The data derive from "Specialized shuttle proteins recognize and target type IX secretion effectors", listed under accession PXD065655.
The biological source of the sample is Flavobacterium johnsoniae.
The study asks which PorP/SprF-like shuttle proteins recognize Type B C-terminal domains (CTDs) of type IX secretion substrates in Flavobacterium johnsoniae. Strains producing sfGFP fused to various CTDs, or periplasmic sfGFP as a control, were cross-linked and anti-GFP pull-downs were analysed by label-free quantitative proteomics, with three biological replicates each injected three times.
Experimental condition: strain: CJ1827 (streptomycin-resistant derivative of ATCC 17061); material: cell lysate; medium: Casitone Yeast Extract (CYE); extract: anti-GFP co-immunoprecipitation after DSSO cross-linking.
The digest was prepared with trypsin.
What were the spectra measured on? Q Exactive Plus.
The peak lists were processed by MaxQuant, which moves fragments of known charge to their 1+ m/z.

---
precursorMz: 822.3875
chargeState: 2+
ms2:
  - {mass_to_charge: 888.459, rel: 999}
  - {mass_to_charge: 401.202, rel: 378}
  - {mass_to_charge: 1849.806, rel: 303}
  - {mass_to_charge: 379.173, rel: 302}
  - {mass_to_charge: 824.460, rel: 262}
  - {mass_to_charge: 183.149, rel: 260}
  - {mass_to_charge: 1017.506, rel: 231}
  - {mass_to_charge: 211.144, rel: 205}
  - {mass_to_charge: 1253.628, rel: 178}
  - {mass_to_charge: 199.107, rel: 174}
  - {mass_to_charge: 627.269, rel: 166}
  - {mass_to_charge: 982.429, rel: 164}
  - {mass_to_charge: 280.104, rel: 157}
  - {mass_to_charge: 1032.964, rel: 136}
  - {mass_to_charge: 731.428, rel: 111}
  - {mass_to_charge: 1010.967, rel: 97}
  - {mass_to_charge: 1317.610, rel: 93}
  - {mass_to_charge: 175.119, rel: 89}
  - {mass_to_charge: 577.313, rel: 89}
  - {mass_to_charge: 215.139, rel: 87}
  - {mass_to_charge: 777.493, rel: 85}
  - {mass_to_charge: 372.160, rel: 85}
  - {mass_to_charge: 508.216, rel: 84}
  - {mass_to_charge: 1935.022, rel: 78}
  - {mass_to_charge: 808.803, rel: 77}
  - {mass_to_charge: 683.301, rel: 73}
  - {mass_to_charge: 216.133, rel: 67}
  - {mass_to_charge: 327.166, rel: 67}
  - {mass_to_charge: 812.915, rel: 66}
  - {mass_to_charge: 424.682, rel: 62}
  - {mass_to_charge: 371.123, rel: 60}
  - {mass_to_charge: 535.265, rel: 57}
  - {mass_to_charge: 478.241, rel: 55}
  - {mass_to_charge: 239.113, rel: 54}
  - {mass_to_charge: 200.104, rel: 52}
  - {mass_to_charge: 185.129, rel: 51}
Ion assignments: 175.119 [y(1)]; 199.107 [b(2)]; 200.104 [int(AQ)]; 327.166 [b(3)]; 379.173 [y(3)]; 478.241 [y(4)]; 577.313 [y(5)]; 627.269 [b(6)]; 824.460 [y(8)-CH4SO]; 888.459 [y(8)]; 1017.506 [y(9)]; 1317.610 [y(12)]
Shortlist:
1. (fo)-VAQGNEEPVDVVGM(ox)R | highly likely, 85%
Mass error: -1.0 ppm | Share of listed intensity explained: 46% | Bond coverage: 8 of 14 | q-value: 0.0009 | Measured neutral mass: 1642.760 Da